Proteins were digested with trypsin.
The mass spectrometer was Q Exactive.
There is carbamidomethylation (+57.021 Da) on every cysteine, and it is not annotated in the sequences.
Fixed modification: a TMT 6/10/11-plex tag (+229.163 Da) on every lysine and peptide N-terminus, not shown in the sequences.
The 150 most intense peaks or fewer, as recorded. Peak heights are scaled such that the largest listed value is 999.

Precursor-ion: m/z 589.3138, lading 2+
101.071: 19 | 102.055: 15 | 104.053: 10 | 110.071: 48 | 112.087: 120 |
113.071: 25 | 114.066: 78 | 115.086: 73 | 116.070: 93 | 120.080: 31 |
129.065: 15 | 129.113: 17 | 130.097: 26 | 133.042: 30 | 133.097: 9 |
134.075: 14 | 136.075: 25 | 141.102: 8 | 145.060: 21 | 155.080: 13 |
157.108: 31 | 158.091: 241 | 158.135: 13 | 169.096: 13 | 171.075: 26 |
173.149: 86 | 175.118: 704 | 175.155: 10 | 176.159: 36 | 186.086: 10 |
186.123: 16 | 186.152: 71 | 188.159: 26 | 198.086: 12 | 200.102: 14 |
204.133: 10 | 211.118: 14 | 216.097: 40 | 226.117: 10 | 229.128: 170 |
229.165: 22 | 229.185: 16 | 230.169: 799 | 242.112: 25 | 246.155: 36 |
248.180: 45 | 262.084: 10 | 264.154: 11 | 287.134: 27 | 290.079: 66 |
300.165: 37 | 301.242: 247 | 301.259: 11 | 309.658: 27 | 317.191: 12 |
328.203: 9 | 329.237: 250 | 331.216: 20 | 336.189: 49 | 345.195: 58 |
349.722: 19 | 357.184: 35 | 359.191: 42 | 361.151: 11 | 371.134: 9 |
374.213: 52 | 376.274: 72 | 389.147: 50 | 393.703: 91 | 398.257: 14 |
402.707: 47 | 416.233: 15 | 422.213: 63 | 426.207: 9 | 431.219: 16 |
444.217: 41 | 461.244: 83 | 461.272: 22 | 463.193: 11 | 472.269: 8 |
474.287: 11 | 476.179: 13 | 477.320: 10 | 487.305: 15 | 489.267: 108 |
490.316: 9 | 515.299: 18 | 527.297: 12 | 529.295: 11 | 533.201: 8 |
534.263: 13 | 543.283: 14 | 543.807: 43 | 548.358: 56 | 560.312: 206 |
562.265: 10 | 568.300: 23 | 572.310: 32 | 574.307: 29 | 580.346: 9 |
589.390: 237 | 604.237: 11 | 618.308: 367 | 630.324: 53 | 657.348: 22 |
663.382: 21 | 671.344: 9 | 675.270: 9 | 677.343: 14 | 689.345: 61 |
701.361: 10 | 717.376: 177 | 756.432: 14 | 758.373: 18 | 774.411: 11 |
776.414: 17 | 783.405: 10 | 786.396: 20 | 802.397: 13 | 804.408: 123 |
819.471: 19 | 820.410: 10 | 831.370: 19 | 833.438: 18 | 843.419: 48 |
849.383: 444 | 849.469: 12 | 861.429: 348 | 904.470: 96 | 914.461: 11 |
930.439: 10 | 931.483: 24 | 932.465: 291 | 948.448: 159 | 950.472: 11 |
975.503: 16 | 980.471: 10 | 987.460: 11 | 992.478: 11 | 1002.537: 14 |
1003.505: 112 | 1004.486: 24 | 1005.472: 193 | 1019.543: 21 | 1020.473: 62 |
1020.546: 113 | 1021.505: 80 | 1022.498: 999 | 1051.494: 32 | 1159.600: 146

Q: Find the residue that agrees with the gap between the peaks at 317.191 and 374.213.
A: It works out to 57.022, which fits glycine (G) (residue mass 57.021).

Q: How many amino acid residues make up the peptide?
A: 9 amino acid residues.

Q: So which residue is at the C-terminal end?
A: That is arginine (R).

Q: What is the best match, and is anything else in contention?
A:
1) VCEVSGAAR: secure, 99%

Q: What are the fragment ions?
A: int(GA-CO) = 101.071; Imm-E = 102.055; Imm-R-NH3 = 112.087; int(GA) = 129.065; Imm-R = 129.113; Imm-C(cam) = 133.042; int(SG) = 145.060; y1-H2O = 157.108; y1-NH3 = 158.091; y1 = 175.118; int(SGA-H2O) = 198.086; int(GAA) = 200.102; int(SGA) = 216.097; y2-NH3 = 229.128; tag ion = 230.169; y2 = 246.155; int(CE-CO) = 262.084; int(SGAA) = 287.134; int(CE) = 290.079; y3-NH3 = 300.165; a1 = 301.242; y3 = 317.191; b1 = 329.237; y4-NH3 = 357.184; int(CEV-H2O) = 371.134; y4 = 374.213; int(CEV) = 389.147; y5-NH3 = 444.217; y5 = 461.244; a2 = 461.272; int(CEVS) = 476.179; b2 = 489.267; y6-NH3 = 543.283; y6 = 560.312; b3 = 618.308; y7-H2O = 671.344; b4 = 717.376; a5 = 776.414; b5-H2O = 786.396; b5 = 804.408; y8-H2O = 831.370; a6 = 833.438; b6-H2O = 843.419; y8 = 849.383; b6 = 861.429; a7 = 904.470; b7-H2O = 914.461; b7 = 932.465; a8 = 975.503; b8 = 1003.505

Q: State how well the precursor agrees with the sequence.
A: Against the calculated m/z of 589.3135, the error is +0.6 ppm.

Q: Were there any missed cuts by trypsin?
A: Count: 0.

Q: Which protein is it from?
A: Vitellogenin (NEMVEDRAFT_v1g205229, A7S177), residues 1403 to 1411.

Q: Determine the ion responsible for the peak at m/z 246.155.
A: m/z 246.155 = y2; the last 2 residues (AR), charge 1+.